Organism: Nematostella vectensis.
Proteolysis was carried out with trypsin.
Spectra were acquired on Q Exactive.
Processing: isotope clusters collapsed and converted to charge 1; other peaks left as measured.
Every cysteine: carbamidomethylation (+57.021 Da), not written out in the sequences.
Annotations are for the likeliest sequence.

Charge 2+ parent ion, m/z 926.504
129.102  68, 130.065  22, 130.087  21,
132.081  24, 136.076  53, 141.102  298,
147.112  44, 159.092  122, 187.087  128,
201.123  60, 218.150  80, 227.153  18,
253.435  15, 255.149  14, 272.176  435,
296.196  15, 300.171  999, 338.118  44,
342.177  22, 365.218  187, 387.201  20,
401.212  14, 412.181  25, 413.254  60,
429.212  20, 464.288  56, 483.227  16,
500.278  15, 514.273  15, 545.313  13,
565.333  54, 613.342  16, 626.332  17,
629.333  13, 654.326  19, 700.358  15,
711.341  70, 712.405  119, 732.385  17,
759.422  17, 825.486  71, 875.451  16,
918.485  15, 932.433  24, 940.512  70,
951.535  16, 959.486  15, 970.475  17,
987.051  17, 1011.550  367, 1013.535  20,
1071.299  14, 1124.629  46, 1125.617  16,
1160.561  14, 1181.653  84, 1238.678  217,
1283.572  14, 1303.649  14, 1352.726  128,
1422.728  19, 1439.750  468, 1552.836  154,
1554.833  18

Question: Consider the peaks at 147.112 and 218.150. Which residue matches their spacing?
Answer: It works out to 71.038, which fits alanine (A) (residue mass 71.037).

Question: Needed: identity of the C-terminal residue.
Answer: That is lysine (K).

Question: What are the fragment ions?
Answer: 147.112 y1, 218.150 y2, 365.218 y3, 464.288 y4, 565.333 y5, 712.405 y6, 825.486 y7, 940.512 y8, 1011.550 y9, 1124.629 y10, 1181.653 y11, 1238.678 y12, 1352.726 y13, 1439.750 y14, 1552.836 y15, 300.171 b2, 413.254 b3, 129.102 y1-H2O, 130.087 y1-NH3, 201.123 y2-NH3, 1422.728 y14-NH3, 654.326 b6-NH3, 711.341 b7-NH3, 272.176 a2, 342.177 int(NGGI), 387.201 int(WIS), 159.092 imm W

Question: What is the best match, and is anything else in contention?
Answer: {"LWISNGGIADIFTVFAK": "99%"}

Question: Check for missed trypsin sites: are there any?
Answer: Count: 0.

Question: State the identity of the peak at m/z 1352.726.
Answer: m/z 1352.726 is identified as y13, representing the last 13 residues (NGGIADIFTVFAK), charge 1+.